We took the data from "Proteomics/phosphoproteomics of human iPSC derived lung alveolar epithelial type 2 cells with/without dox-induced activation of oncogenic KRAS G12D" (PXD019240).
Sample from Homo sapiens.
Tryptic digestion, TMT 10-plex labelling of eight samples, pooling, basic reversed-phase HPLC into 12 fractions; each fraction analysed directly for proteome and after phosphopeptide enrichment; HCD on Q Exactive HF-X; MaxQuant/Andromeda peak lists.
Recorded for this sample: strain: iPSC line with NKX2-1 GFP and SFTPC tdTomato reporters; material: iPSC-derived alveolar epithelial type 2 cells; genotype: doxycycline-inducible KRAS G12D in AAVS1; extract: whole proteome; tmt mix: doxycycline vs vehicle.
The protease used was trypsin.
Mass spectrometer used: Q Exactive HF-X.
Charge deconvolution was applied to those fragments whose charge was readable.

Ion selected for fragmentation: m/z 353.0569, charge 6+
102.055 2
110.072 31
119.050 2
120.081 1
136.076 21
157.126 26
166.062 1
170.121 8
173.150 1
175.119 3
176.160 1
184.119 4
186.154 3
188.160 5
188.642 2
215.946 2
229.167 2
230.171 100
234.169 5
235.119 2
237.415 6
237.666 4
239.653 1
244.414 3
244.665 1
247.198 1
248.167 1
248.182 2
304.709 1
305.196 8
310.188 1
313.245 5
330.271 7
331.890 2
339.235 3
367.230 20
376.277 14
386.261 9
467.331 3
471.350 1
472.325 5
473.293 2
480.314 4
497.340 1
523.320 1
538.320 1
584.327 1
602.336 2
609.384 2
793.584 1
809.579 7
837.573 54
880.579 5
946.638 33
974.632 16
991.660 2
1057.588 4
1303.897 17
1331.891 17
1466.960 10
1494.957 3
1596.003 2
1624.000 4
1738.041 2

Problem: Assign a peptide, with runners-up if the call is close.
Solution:
1. [TMT6plex]-HIK[TMT6plex]HK[TMT6plex]YENK[TMT6plex]: secure, 99%

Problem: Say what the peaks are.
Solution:
| m/z | ion |
|---|---|
| 102.055 | immonium E |
| 110.072 | immonium H |
| 136.076 | immonium Y |
| 184.119 | b1^2 |
| 188.642 | y1^2 |
| 230.171 | tag ion |
| 310.188 | y3^2 |
| 339.235 | a1 |
| 367.230 | b1 |
| 376.277 | y1 |
| 471.350 | internal IK[TMT6plex] |
| 473.293 | y2-NH3 |
| 480.314 | b2 |
| 602.336 | y3-NH3 |
| 809.579 | a3 |
| 837.573 | b3 |
| 946.638 | a4 |
| 974.632 | b4 |
| 1303.897 | a5 |
| 1331.891 | b5 |
| 1466.960 | a6 |
| 1494.957 | b6 |
| 1596.003 | a7 |
| 1624.000 | b7 |
| 1738.041 | b8 |

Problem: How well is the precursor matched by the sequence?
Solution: m/z calculated: 353.0569. Resulting error: -0.1 ppm.

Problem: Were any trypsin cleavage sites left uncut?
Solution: 2 missed: after K3 and K5.